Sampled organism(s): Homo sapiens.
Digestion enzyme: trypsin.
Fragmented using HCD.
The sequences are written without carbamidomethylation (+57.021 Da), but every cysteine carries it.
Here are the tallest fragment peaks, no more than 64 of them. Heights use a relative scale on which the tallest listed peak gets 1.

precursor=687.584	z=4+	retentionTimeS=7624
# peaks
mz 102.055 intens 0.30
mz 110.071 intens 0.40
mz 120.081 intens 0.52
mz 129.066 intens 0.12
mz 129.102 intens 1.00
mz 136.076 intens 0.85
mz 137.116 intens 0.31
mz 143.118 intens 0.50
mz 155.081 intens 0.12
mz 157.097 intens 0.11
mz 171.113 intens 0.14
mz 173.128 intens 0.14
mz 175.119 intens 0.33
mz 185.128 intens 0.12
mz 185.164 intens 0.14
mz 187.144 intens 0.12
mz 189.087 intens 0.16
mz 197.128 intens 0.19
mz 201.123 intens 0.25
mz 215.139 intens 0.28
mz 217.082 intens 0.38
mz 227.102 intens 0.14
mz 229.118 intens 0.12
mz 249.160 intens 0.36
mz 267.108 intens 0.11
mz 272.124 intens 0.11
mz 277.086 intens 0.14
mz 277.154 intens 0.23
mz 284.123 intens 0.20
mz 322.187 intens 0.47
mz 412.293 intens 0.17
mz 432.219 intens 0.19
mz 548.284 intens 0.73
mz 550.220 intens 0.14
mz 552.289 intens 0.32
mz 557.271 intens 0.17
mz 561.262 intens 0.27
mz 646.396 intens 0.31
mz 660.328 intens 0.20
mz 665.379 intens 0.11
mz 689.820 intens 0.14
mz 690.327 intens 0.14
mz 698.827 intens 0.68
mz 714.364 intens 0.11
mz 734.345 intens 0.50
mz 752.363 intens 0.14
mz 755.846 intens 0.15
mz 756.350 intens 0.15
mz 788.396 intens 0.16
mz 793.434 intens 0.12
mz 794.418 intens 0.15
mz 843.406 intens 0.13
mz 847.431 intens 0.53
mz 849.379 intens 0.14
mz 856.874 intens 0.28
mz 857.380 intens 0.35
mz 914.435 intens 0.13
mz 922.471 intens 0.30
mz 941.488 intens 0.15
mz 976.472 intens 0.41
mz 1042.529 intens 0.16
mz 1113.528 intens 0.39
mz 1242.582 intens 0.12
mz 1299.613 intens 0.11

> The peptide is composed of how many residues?
Peptide length = 24 residues.

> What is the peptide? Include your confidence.
GLKIYAM(+15.99)EISDNPGEHELGEPEFR
ID confidence: 99%
Lower-ranked matches: n/a

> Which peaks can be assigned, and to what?
y1 (175.119), y2 (322.187), y4 (548.284), y6 (734.345), y7 (847.431), y8 (976.472), y9 (1113.528), y9^2 (557.271), y10 (1242.582), y11 (1299.613), y12^2 (698.827), y13^2 (755.846), y15^2 (856.874), b2 (171.113), b4 (412.293), b6 (646.396), b7 (793.434), b8 (922.471), y12-18^2 (689.820), a2 (143.118), int PG (155.081), int IS-28 (173.128), int IS (201.123), int EP (227.102), int IY-28 (249.160), int EH (267.108), int M(+15.99)E (277.086), int IY (277.154), int PGE (284.123), E immonium (102.055), H immonium (110.071), F immonium (120.081), Y immonium (136.076), y12-18^2+i (690.327), y13^2+i (756.350), y15^2+i (857.380)

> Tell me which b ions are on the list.
b2, b4, b6, b7 and b8.

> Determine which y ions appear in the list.
y1, y2, y4, y6, y7, y8, y9, y10, y11, y12, y13 and y15.